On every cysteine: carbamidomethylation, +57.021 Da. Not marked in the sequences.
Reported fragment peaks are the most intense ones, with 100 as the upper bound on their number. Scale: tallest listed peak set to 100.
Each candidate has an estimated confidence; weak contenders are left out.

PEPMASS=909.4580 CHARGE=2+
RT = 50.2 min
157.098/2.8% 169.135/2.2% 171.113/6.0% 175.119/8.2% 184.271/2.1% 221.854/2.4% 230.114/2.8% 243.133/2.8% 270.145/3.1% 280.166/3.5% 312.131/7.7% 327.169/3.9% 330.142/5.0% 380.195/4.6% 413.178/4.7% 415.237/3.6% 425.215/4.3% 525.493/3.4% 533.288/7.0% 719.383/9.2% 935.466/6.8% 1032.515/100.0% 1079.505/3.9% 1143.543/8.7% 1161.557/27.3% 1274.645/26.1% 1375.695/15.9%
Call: LGGSGATLEPSESVGGMLR (very strong)
PTMs: none
Chemical formula: C75H128N22O28S
Mass error: +1.4 ppm
Explained intensity: 82%
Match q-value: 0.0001
Taxon: Madurella mycetomatis
Stretches of unproven order: L1-G2, G3-A6, S11-E12, S13-V14, G15-L18
Fragment annotation: 157.098 = VG internal; 171.113 = b2; 175.119 = y1; 230.114 = GAT internal; 243.133 = LE internal; 425.215 = b6-H2O; 533.288 = y5; 719.383 = y7; 935.466 = y9; 1032.515 = y10; 1143.543 = y11-H2O; 1161.557 = y11; 1274.645 = y12; 1375.695 = y13

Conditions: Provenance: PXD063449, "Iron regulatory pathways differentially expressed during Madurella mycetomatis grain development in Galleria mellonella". The sample analysed here came from Madurella mycetomatis. enzyme=trypsin. Note that the data were acquired on Q Exactive with HCD fragmentation.